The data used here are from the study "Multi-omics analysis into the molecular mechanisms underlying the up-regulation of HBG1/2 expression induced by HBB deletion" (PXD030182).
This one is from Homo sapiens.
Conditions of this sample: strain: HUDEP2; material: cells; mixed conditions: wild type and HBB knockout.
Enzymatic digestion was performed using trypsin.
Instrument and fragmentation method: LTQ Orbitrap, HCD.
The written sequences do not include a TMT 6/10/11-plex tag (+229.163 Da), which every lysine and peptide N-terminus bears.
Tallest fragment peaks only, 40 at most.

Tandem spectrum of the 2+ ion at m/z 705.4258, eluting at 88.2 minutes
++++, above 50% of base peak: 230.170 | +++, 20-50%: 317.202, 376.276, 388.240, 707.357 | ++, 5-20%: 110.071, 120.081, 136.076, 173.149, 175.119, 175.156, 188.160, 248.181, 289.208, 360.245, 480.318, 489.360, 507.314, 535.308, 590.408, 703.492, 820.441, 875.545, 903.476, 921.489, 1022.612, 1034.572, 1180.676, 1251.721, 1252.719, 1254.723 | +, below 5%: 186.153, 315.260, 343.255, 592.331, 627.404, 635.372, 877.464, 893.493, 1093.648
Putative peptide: SAFGDLTIK, confident, 99%
PTMs: only the fixed ones; Chemical formula: C59[13C]8H110N12[15N]2O18; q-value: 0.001; Protein match: Multivesicular body subunit 12A (MVB12A, Q96EY5); Position in protein: 237-245; Organism: Homo sapiens
Marked peaks: 230.170: whole tag, 707.357: b5, 376.276: y1, 317.202: b1, 388.240: b2, 703.492: y4, 921.489: b7, 489.360: y2, 590.408: y3, 360.245: a2, 820.441: b6, 120.081: immonium F, 535.308: b3, 289.208: a1, 875.545: y6, 1022.612: y7, 903.476: b7-H2O, 507.314: a3, 1034.572: b8, 592.331: b4, 893.493: a7, 1093.648: y8